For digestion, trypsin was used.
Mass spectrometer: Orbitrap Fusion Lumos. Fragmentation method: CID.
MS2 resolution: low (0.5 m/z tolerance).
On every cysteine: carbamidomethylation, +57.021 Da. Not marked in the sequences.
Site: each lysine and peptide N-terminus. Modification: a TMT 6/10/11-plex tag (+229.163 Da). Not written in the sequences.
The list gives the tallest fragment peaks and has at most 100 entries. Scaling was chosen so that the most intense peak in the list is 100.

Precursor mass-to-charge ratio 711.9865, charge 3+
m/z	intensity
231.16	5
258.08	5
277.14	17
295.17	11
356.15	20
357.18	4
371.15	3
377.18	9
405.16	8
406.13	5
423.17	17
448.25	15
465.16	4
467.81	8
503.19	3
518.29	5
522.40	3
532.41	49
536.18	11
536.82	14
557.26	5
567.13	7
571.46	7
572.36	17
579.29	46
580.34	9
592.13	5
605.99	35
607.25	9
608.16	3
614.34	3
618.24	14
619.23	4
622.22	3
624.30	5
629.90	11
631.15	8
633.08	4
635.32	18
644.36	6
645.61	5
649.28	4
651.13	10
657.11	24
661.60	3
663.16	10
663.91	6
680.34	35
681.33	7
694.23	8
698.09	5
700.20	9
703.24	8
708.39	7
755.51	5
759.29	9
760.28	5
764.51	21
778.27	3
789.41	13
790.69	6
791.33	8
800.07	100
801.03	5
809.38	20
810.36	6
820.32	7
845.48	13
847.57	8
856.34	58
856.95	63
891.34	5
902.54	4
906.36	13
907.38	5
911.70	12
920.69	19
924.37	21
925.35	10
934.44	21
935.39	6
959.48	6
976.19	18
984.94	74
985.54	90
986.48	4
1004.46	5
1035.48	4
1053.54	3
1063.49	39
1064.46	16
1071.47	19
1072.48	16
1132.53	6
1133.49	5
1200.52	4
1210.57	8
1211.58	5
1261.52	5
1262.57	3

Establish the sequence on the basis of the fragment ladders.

The precursor ion (m/z 711.9865, charge 3+) has a neutral mass of 2132.938 Da.

Beginning at water plus a proton (19.018), read the y ions from the C-terminus:
y2 295.17: +276.15 = perhaps E + F, or E + M(+15.99), or L/I + Y (order unknown)
y3 423.17: +128.00 = Q
y4 536.18: +113.01 = L/I
y5 607.25: +71.07 = A
y7 809.38: +202.13 = perhaps A + M, or D + S, or T + T (order unknown)
y8 924.37: +114.99 = D
y9 1071.47: +147.10 = F
y10 1200.52: +129.05 = E
Beyond the last y ion, up to the whole peptide (MH+): 933.42 = a stretch that the mass alone does not identify

b series | from N-terminus | start H+ (1.007):
b1 377.18: +376.17 = F with the terminal +229.16
b2 448.25: +71.07 = A
b3 579.29: +131.04 = M
b4 708.39: +129.10 = E
b6 934.44: +226.05 = perhaps E + P, or L/I + L/I (order unknown)
b7 1063.49: +129.05 = E
b8 1210.57: +147.08 = F

Reading, N- to C-terminus: FAME[226.05 Da]EFD[202.13 Da]ALQ[276.15 Da] (unresolved stretches are given as masses). L = Leu or Ile.

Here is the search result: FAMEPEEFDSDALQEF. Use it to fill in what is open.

PE weighs 226.095, for the gap of 226.05.
SD weighs 202.059, for the gap of 202.13.
EF weighs 276.111, for the gap of 276.15.
The whole peptide comes to 2132.945 Da, against 2132.938 measured.

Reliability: 99%
Peak annotations: [(277.14, "y2-18"), (295.17, "y2"), (377.18, "b1"), (405.16, "y3-18"), (423.17, "y3"), (448.25, "b2"), (518.29, "y4-18"), (532.41, "b7^2"), (536.18, "y4"), (579.29, "b3"), (580.34, "b3 13C"), (605.99, "b8^2"), (607.25, "y5"), (608.16, "y5 13C"), (663.16, "b9^2"), (680.34, "a4"), (708.39, "b4"), (764.51, "b11^2"), (800.07, "b12^2"), (809.38, "y7"), (810.36, "y7 13C"), (856.34, "b13^2"), (906.36, "y8-18 or a6"), (920.69, "b14^2"), (924.37, "y8"), (925.35, "y8 13C"), (934.44, "b6"), (935.39, "b6 13C"), (984.94, "b15^2"), (1063.49, "b7"), (1064.46, "b7 13C"), (1071.47, "y9"), (1072.48, "y9 13C"), (1200.52, "y10"), (1210.57, "b8"), (1211.58, "b8 13C")]